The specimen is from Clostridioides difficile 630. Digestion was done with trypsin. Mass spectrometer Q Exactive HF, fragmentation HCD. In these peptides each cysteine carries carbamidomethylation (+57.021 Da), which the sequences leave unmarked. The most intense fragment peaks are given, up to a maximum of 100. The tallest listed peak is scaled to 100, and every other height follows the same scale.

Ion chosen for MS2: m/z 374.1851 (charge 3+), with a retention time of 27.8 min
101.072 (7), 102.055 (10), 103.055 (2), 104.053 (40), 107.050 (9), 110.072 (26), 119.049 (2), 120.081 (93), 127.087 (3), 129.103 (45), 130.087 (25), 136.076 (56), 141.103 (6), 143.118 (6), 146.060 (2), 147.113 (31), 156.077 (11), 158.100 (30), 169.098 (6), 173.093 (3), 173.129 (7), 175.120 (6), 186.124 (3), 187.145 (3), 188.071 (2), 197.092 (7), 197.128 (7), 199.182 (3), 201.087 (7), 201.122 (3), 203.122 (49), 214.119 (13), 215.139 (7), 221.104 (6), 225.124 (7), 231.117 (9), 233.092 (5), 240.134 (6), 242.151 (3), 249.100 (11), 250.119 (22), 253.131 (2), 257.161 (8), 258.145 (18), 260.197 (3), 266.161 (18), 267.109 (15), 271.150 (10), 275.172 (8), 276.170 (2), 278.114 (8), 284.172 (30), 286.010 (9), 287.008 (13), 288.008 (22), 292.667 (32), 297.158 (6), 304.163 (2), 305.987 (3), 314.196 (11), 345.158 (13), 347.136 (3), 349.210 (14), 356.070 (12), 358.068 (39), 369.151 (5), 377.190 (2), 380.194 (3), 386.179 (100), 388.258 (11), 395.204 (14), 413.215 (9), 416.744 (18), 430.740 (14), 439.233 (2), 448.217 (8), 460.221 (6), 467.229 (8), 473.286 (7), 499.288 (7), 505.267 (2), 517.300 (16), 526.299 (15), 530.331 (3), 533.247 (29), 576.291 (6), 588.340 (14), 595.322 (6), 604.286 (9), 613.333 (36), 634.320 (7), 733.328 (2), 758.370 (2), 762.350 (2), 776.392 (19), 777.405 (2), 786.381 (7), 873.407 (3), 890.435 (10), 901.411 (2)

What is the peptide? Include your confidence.
MVNYSLEHK (0.99)

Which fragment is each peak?
136.076	Y immonium
203.122	a2
129.103	y1-18
104.053	M immonium
613.333	y5
147.113	y1
284.172	y2
110.072	H immonium
130.087	y1-17
776.392	y6
266.161	y2-18
526.299	y4
395.204	y3-18
345.158	b3
890.435	y7
102.055	E immonium
413.215	y3
231.117	b2
467.229	internal SLEH
595.322	y5-18
380.194	y6-17^2
873.407	y7-17
Probable co-eluting peptide: RNDFAELQK [z=3] - b2 271.150, y2 275.172, b3 386.179, y3 388.258, y4 517.300, b4 533.247, y5 588.340, b5 604.286, b6 733.328